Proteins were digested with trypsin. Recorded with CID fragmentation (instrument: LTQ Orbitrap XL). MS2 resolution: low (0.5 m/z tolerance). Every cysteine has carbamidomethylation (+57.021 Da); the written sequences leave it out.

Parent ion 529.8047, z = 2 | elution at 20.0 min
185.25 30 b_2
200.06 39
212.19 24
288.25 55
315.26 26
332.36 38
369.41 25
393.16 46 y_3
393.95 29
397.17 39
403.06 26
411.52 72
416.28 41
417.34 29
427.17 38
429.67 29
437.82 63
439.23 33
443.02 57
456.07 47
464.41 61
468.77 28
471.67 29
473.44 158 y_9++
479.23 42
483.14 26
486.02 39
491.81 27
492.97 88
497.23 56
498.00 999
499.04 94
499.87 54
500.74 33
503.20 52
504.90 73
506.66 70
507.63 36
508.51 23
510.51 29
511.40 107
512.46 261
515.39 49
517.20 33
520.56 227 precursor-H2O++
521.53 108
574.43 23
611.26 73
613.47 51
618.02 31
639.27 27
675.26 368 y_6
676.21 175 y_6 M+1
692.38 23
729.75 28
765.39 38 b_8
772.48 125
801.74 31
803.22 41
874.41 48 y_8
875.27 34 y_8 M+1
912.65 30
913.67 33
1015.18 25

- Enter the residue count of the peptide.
  It has 10 residues.

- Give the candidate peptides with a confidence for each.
  LAAKPNAVM(ox)K (99%)

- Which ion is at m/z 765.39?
  The ion observed at m/z 765.39 is b_8. It represents the first 8 residues (LAAKPNAV), charge 1+.

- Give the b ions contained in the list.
  b2 and b8.